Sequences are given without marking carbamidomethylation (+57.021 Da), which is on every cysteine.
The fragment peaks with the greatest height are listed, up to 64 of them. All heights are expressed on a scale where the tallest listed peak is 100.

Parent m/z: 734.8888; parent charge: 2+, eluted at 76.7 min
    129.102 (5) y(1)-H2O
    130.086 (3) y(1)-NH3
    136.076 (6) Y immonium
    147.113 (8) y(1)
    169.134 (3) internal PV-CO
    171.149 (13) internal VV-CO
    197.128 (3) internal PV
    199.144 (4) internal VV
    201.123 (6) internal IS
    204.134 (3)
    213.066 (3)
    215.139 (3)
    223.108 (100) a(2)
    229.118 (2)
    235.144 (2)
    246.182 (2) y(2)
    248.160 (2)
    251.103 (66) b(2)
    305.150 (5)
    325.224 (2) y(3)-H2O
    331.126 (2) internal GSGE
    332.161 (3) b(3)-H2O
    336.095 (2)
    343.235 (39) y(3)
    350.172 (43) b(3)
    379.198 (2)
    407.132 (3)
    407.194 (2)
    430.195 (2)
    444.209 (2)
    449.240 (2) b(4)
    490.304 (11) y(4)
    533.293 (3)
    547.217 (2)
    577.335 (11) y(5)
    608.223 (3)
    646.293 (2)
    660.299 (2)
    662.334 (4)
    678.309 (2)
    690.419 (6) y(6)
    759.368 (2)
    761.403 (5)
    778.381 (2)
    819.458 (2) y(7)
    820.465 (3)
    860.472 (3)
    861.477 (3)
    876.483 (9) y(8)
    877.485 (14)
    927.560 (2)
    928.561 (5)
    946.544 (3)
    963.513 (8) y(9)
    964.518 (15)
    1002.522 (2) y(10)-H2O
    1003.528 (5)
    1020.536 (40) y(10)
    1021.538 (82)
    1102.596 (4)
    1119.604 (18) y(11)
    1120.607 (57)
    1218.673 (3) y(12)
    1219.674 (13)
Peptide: SYVVGSGEISFPVK (prob. 0.99)
Mods: none; Calculated mass: 1467.7609 Da; Mass error: +1.4 ppm; Cleavages seen: 12 of 13; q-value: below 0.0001

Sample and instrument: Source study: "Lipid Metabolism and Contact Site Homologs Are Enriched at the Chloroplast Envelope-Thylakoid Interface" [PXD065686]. Sample source (organism): Lathyrus oleraceus. Conditions of this sample: material: chloroplast membrane fraction; extract: sucrose gradient membrane fraction, in-gel tryptic digest. The proteins underwent trypsin digestion. Acquisition was done on Orbitrap Eclipse.